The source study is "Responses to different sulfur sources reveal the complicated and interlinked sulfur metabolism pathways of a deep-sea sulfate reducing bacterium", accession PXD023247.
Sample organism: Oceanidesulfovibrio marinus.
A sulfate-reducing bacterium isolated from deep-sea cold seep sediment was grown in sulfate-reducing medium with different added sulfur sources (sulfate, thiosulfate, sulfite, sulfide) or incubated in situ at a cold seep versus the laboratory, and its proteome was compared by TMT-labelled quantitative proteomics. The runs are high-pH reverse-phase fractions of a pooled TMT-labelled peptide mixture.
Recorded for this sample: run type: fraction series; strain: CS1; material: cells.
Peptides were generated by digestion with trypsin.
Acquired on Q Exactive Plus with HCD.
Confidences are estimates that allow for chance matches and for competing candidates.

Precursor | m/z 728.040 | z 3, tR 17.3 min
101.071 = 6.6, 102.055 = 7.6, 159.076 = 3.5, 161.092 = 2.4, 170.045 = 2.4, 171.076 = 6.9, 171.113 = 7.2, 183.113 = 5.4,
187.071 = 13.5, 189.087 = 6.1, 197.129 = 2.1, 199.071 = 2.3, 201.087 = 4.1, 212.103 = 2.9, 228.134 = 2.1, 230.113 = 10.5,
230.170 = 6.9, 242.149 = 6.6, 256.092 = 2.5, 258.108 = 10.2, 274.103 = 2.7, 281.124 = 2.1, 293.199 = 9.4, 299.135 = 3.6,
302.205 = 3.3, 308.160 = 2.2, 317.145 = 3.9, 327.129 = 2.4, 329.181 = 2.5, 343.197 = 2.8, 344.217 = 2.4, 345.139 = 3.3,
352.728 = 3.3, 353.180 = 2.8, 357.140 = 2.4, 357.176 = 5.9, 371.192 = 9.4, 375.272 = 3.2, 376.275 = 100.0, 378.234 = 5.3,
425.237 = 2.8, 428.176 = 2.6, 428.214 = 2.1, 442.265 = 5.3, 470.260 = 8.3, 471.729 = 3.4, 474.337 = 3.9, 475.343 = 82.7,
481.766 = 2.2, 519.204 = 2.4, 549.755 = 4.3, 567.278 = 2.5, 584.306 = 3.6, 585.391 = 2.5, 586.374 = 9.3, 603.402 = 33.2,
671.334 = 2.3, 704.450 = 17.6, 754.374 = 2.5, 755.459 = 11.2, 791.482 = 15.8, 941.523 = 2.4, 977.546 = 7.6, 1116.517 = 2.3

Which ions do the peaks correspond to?
101.071 [Imm-Q], 102.055 [Imm-E], 159.076 [int. SA], 161.092 [int. ST-CO], 171.076 [int. ST-H2O], 171.113 [b2], 187.071 [int. GE], 189.087 [int. ST], 201.087 [int. AE], 212.103 [int. TQ-H2O], 228.134 [int. QV], 230.113 [int. TQ], 230.170 [whole tag], 242.149 [b3], 256.092 [int. GES-H2O], 258.108 [int. GAE], 274.103 [int. GES], 299.135 [int. STQ-H2O], 302.205 [y3(2+)], 317.145 [int. STQ], 329.181 [int. TQV], 343.197 [a4], 344.217 [y4-NH3(2+)], 345.139 [int. SAGE], 352.728 [y4(2+)], 353.180 [b4-H2O], 357.176 [int. GAEV], 371.192 [b4], 376.275 [y1], 442.265 [a5], 470.260 [b5], 475.343 [y2], 567.278 [b6-NH3], 584.306 [b6], 585.391 [y3-H2O], 586.374 [y3-NH3], 603.402 [y3], 671.334 [b7], 704.450 [y4], 754.374 [b8-H2O], 791.482 [y5], 977.546 [y7], 1116.517 [b12-H2O]

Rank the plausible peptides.
LGAEVNSTTSSSAGESTQVK(+229.16)
ID confidence: 0.99

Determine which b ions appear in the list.
b2, b3, b4, b5, b6 and b7.